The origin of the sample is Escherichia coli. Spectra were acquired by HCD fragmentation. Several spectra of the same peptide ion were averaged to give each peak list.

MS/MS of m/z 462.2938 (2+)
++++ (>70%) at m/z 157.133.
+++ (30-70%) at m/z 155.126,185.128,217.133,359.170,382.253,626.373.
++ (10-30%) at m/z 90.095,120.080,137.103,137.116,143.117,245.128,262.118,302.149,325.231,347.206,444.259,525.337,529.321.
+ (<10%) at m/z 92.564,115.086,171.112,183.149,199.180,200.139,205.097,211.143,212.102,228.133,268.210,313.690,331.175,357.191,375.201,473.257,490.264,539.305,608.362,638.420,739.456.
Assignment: ALIPFGGIK[Label:13C(6)15N(2)] - near certain, 99%
Formula: C39[13C]6H74N8[15N]2O10
Calculated mass: 922.5731 Da
Matched intensity: 80%
Cleavages seen: 7 of 8
Order not shown by the fragments: A1-L2
Matched peaks: 155.13 (y1), 268.21 (y2), 325.23 (y3), 382.25 (y4), 529.32 (y5), 626.37 (y6), 313.69 (y6 2+), 739.46 (y7), 185.13 (b2), 137.12 (y1-H2O), 157.13 (a2), 143.12 (int(GI-CO)), 171.11 (int(GI)), 183.15 (int(IP-CO)), 205.10 (int(FG)), 211.14 (int(IP)), 217.13 (int(PF-CO)), 228.13 (int(GGI)), 245.13 (int(PF)), 262.12 (int(FGG)), 302.15 (int(PFG)), 359.17 (int(PFGG)), 375.20 (int(FGGI)), 120.08 (immonium F)